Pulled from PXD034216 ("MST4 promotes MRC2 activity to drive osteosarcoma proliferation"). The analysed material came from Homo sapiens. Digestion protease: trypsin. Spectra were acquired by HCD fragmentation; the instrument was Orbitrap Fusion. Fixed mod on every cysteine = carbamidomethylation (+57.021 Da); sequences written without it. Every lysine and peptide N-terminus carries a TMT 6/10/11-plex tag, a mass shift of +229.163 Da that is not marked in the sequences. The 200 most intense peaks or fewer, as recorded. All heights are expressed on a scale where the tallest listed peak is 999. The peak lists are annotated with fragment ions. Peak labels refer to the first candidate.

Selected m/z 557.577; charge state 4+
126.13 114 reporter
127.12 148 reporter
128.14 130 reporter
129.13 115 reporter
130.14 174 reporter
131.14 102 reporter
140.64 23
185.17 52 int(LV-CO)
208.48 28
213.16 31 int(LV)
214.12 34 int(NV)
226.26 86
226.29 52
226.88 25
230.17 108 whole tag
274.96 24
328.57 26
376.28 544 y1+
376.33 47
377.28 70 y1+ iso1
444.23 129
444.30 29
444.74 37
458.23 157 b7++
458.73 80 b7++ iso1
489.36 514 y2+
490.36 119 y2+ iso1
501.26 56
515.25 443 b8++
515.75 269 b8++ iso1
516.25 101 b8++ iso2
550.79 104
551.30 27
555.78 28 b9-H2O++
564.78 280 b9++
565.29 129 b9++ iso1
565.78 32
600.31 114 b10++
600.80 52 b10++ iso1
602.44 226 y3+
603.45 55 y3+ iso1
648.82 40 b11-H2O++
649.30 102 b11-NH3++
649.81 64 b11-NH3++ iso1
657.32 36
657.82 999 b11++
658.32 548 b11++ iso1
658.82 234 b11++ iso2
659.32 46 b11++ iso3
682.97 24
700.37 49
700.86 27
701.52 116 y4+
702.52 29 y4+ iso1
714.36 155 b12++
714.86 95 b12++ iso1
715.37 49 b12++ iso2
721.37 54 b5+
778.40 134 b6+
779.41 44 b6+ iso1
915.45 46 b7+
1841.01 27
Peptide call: GTMTTGHNVADLVVILK
Confidence in the match: very high, 99%
Mods: only the fixed ones | Monoisotopic mass: 2226.2812 Da | Share of listed intensity explained: 89% | Bonds covered: 12 of 16 | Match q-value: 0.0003 | From protein: Interleukin enhancer-binding factor 2 (ILF2, Q12905) | Residues: 111-127 | Organism: Homo sapiens | Measured neutral mass: 2226.279 Da